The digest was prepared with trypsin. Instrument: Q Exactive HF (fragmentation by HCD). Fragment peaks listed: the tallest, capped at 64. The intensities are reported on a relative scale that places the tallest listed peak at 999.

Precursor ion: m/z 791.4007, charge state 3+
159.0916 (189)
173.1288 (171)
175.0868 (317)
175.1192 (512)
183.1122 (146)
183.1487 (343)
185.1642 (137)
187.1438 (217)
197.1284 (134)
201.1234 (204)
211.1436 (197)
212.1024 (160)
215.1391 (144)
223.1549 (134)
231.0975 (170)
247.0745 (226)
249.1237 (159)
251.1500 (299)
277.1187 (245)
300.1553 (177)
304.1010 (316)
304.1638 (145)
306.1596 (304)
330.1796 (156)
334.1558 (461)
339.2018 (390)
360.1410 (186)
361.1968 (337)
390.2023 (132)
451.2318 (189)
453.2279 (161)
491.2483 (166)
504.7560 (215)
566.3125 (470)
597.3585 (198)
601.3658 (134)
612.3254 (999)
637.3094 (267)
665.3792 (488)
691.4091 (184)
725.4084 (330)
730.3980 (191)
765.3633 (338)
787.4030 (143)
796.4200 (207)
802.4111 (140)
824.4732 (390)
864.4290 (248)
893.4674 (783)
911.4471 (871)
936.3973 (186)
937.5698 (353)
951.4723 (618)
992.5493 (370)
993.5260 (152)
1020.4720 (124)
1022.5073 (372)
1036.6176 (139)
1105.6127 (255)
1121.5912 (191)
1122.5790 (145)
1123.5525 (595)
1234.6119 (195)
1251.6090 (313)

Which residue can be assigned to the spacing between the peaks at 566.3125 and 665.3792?
The residue matching the gap of 99.0667 is valine (V), residue mass 99.0684.

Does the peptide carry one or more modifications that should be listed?
No.

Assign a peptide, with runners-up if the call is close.
HLMALVMDPLQTASVQWFER
ID confidence: 99%

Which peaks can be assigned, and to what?
y(1) 175.1192, y(2) 304.1638, y(3) 451.2318, y(4) 637.3094, y(5) 765.3633, y(6) 864.4290, y(7) 951.4723, y(8) 1022.5073, y(9) 1123.5525, y(10) 1251.6090, b(2) 251.1500, b(4) 453.2279, b(5) 566.3125, b(6) 665.3792, b(7) 796.4200, b(8) 911.4471, b(9)²⁺ 504.7560, b(10) 1121.5912, a(2) 223.1549, internal PLQ 339.2018, imm W 159.0916

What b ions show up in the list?
b2, b4, b5, b6, b7, b8, b9 and b10.

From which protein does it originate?
Adenylosuccinate lyase (ADSL, A3KN12), residues 316 to 335.